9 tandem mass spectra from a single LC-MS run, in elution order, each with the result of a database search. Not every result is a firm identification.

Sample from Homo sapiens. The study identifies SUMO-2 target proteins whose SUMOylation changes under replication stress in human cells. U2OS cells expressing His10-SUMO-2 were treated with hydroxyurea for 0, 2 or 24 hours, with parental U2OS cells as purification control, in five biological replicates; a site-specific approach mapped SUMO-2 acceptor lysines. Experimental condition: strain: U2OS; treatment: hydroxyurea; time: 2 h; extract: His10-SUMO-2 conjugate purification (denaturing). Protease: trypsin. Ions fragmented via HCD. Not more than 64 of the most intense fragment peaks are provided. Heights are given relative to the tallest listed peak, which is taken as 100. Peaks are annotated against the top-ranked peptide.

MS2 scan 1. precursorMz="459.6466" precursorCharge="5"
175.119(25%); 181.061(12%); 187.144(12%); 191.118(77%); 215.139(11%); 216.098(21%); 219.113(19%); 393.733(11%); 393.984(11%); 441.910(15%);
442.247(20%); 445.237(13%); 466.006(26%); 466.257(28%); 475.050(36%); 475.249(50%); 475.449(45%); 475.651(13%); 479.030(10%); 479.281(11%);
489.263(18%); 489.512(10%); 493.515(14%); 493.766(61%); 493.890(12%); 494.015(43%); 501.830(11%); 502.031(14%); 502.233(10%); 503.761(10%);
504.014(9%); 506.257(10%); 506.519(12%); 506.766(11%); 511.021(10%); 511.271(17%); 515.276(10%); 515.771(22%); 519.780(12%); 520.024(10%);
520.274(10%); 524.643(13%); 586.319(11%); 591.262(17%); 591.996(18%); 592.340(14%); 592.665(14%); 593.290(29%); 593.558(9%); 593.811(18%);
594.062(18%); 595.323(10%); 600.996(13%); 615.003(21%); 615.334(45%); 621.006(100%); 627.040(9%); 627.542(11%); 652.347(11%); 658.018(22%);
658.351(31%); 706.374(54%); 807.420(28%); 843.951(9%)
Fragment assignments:
175.12 y_1
595.32 y_10(2+)
524.64 y_13(3+)
592.00 y_15(3+)
621.01 y_16(3+)
219.11 b_2
586.32 y_10-H2O(2+)
191.12 a_2
ID: AFSQSSDLIRHQRTHAAGRR
Chance of being right: 90%
Theoretical neutral mass: 2293.1900 Da; Share of listed intensity explained: 21%; Observed mass: 2293.197 Da

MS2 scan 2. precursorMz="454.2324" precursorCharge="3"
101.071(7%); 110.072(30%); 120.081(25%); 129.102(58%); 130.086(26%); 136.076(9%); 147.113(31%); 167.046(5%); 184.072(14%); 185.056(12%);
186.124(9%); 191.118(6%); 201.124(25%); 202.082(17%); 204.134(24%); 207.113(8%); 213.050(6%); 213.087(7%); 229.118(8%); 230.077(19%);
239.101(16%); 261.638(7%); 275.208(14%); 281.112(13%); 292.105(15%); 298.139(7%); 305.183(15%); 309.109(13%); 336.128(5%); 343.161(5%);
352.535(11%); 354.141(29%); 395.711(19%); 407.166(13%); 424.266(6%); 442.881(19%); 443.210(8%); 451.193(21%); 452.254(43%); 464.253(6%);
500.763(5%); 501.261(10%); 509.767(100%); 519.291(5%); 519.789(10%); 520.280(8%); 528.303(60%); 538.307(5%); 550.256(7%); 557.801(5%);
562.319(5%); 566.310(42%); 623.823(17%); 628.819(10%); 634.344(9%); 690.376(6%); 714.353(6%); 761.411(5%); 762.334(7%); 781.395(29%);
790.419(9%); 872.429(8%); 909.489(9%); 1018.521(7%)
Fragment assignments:
147.11 y_1
204.13 y_2
305.18 y_3
790.42 y_7
395.71 y_7(2+)
452.25 y_8(2+)
1018.52 y_9
509.77 y_9(2+)
566.31 y_10(2+)
623.82 y_11(2+)
230.08 b_2
343.16 b_3
129.10 y_1-H2O
130.09 y_1-NH3
186.12 y_2-H2O
500.76 y_9-H2O(2+)
557.80 y_10-NH3(2+)
213.05 b_2-NH3
202.08 a_2
201.12 int DL-CO
229.12 int DL
101.07 Imm-Q
ID: NDLDLNRSQTGK
Chance of being right: 99%
Theoretical neutral mass: 1359.6743 Da; Share of listed intensity explained: 49%; Observed mass: 1359.675 Da

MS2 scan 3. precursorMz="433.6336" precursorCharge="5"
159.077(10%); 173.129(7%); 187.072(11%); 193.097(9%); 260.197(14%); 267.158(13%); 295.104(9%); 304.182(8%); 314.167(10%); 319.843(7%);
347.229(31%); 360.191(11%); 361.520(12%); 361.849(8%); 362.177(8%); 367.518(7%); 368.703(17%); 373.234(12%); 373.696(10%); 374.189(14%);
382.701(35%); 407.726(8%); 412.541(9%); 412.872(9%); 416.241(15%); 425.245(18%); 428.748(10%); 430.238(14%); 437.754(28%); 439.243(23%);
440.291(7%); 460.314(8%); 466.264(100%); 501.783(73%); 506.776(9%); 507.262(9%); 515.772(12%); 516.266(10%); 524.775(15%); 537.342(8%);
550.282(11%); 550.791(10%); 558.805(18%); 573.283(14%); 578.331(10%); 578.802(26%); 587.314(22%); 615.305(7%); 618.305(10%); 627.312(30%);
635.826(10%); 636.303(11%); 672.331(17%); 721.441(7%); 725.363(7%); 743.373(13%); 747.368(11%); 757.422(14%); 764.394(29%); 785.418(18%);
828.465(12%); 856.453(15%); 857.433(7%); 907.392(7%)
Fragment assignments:
260.20 y_2
347.23 y_3
460.31 y_4
373.23 y_6(2+)
437.75 y_7(2+)
466.26 y_8(2+)
501.78 y_9(2+)
558.81 y_10(2+)
587.31 y_11(2+)
578.33 b_5
764.39 b_7
382.70 b_7(2+)
439.24 b_8(2+)
524.78 b_10(2+)
428.75 y_7-H2O(2+)
578.80 y_11-NH3(2+)
635.83 y_12-NH3(2+)
747.37 b_7-NH3
373.70 b_7-H2O(2+)
374.19 b_7-NH3(2+)
430.24 b_8-H2O(2+)
515.77 b_10-H2O(2+)
516.27 b_10-NH3(2+)
573.28 b_11-NH3(2+)
159.08 int TG
187.07 int GE
ID: KKTGYGELNGNAGEREISLK
Chance of being right: 99%
Theoretical neutral mass: 2163.1284 Da; Share of listed intensity explained: 58%; Observed mass: 2163.132 Da

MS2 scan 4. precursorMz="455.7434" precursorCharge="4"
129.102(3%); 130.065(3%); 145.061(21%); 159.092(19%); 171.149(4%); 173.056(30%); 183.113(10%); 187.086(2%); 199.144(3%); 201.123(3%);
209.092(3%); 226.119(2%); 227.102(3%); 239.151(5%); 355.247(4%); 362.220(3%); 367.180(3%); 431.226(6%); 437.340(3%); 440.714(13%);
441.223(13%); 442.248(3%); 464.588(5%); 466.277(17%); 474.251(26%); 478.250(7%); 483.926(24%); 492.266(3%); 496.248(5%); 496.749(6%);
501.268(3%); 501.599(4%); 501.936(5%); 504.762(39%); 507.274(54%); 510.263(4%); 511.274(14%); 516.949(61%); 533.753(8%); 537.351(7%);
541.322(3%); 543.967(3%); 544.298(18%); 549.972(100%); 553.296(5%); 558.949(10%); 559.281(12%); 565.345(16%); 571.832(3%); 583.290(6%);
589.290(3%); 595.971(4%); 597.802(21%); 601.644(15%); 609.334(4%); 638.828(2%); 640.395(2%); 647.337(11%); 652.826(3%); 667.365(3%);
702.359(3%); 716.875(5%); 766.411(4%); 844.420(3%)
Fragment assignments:
431.23 y_6(2+)
504.76 y_7(2+)
597.80 y_8(2+)
647.34 y_9(2+)
483.93 y_10(3+)
516.95 y_11(3+)
549.97 y_12(3+)
173.06 b_1
129.10 y_1-H2O
844.42 y_6-NH3
496.25 y_7-NH3(2+)
589.29 y_8-NH3(2+)
638.83 y_9-NH3(2+)
716.88 y_10-NH3(2+)
766.41 y_11-NH3(2+)
510.26 b_4-NH3
609.33 b_5-NH3
145.06 a_1
171.15 int VV-CO
199.14 int VV
355.25 int VVR
541.32 int VRVW
159.09 Imm-W
496.75 y_7-NH3(2+) isotope
ID: [+43.0058]-EVVRVWFC[+57.0215]NRRQK
Chance of being right: 99%
Theoretical neutral mass: 1818.9424 Da; Share of listed intensity explained: 54%; Observed mass: 1818.944 Da

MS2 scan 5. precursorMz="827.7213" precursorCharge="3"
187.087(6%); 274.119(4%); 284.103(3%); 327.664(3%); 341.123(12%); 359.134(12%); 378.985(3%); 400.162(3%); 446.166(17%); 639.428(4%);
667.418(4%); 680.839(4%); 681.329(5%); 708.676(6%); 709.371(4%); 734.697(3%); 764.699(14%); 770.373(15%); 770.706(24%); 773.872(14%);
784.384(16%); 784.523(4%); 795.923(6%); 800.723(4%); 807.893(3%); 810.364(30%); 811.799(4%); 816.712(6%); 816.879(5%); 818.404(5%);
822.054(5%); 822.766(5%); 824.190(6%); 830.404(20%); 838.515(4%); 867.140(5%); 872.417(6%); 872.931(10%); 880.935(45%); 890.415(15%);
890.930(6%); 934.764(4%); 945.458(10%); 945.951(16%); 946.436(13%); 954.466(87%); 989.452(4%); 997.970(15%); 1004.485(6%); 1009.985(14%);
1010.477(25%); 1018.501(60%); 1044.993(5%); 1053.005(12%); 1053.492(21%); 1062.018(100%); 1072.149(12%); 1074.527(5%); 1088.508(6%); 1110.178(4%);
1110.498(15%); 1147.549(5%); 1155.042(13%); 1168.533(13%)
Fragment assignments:
680.84 y_11(2+)
773.87 y_12(2+)
830.40 y_13(2+)
880.94 y_14(2+)
954.47 y_15(2+)
1018.50 y_16(2+)
1062.02 y_17(2+)
1155.04 y_18(2+)
770.37 y_18(3+)
359.13 b_3
446.17 b_4
872.42 y_14-NH3(2+)
945.46 y_15-H2O(2+)
945.95 y_15-NH3(2+)
1009.99 y_16-NH3(2+)
1053.01 y_17-H2O(2+)
1053.49 y_17-NH3(2+)
341.12 b_3-H2O
822.05 precursor-NH3(3+)
274.12 int WS
770.71 y_18(3+) isotope
ID: GDWSQFTLWQQGRRNENAC[+57.0215]K
Chance of being right: 90%
Theoretical neutral mass: 2480.1404 Da; Share of listed intensity explained: 61%; Observed mass: 2480.142 Da

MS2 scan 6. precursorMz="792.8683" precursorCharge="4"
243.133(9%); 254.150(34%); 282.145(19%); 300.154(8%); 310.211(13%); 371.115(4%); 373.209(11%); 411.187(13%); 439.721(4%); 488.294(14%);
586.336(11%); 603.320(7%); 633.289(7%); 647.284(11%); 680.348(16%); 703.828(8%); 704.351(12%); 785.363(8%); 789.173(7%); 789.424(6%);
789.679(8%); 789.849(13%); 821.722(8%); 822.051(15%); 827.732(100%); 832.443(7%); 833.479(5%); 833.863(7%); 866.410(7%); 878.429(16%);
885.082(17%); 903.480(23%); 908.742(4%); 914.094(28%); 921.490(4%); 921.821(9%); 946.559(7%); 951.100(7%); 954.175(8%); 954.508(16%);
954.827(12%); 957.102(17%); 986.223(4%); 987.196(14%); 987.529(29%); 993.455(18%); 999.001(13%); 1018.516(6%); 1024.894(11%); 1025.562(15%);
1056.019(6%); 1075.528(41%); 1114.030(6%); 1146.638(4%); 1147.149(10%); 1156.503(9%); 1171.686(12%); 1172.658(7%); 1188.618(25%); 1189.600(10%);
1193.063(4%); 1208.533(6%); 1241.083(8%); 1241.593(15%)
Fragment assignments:
832.44 y_7
903.48 y_8
1018.52 y_9
1075.53 y_10
1188.62 y_11
1056.02 y_18(2+)
704.35 y_18(3+)
1241.08 y_22(2+)
827.73 y_22(3+)
885.08 y_24(3+)
914.09 y_25(3+)
957.10 y_26(3+)
300.15 b_3
951.10 b_26(3+)
282.15 b_3-H2O
411.19 b_4-H2O
243.13 int IE
1241.59 y_22(2+) isotope
ID: EGIESGDPGTDDGRFYFHLGDAMQRVGNK
Chance of being right: 90%
Theoretical neutral mass: 3167.4367 Da; Share of listed intensity explained: 43%; Observed mass: 3167.444 Da

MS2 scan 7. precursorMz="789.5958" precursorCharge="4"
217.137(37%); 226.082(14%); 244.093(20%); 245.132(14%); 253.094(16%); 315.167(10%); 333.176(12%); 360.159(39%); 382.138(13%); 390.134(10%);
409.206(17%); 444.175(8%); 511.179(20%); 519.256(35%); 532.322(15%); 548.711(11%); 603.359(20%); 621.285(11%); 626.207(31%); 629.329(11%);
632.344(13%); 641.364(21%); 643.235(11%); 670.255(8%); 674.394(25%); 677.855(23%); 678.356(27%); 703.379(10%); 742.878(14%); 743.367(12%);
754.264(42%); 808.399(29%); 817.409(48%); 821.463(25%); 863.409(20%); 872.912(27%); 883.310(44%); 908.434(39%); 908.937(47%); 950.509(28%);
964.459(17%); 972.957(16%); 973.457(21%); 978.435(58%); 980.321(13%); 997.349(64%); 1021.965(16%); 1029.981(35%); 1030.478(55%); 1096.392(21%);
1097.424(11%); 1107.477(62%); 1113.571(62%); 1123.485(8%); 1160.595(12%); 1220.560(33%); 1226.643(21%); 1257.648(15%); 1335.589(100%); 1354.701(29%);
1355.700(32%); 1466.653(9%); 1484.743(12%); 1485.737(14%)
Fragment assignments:
532.32 y_4
603.36 y_5
674.39 y_6
821.46 y_7
950.51 y_8
1113.57 y_9
1226.64 y_10
1355.70 y_11
678.36 y_11(2+)
1484.74 y_12
742.88 y_12(2+)
808.40 y_13(2+)
872.91 y_14(2+)
908.43 y_15(2+)
972.96 y_16(2+)
1029.98 y_17(2+)
253.09 b_2
382.14 b_3
511.18 b_4
626.21 b_5
754.26 b_6
883.31 b_7
997.35 b_8
548.71 b_9(2+)
670.26 b_11(2+)
980.32 b_8-NH3
244.09 int DQ
390.13 int EME
444.18 int NEAE
908.94 y_15(2+) isotope
973.46 y_16(2+) isotope
1030.48 y_17(2+) isotope
1485.74 y_12 isotope
ID: DHEEDQENVNEAEMEEIYEFAATQRK selected as M+1
Chance of being right: 90%
Theoretical neutral mass: 3153.3469 Da; Share of listed intensity explained: 54%; Observed mass: 3154.354 Da (M+1 peak)

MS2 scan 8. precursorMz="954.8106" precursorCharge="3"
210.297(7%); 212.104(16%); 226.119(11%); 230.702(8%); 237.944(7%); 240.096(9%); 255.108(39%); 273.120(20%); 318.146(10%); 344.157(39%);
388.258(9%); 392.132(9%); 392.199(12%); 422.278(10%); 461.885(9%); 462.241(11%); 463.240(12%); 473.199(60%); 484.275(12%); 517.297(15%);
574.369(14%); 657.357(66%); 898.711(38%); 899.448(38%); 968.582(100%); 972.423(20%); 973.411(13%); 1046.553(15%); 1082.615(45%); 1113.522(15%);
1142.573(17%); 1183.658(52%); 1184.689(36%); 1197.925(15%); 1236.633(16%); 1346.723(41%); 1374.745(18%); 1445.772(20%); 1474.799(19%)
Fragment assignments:
388.26 y_3
517.30 y_4
968.58 y_8
1082.62 y_9
1183.66 y_10
1346.72 y_11
1474.80 y_12
273.12 b_2
344.16 b_3
473.20 b_4
972.42 b_8
255.11 b_2-H2O
212.10 int NP
226.12 int PQ
484.28 int QLLE
ID: [+43.0058]-TQAEIEQEMATLQYTNPQLLEQLK
Chance of being right: 90%
Theoretical neutral mass: 2861.4117 Da; Share of listed intensity explained: 54%; Observed mass: 2861.410 Da

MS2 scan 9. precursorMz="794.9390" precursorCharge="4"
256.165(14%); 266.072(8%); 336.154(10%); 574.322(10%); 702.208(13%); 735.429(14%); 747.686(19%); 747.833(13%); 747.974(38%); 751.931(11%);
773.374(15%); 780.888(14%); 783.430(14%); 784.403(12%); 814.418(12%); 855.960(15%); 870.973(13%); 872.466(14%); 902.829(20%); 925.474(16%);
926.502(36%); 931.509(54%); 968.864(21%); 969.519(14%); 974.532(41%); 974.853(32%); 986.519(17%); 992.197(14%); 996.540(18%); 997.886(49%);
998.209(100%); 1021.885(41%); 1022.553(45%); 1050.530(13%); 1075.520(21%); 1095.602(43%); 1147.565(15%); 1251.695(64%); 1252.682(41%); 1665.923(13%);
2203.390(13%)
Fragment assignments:
996.54 y_9
1095.60 y_10
1251.70 y_12
931.51 y_25(3+)
997.89 y_27(3+)
256.17 b_3
1252.68 b_12-H2O
ID: LAAQSC[+57.0215]ALSLVRQLYHLGVVEAYSGLTKK selected as M+1
Chance of being right: 60%
Close rivals: none of these (confidence 40%)
Observed mass: 3175.727 Da (M+1 peak)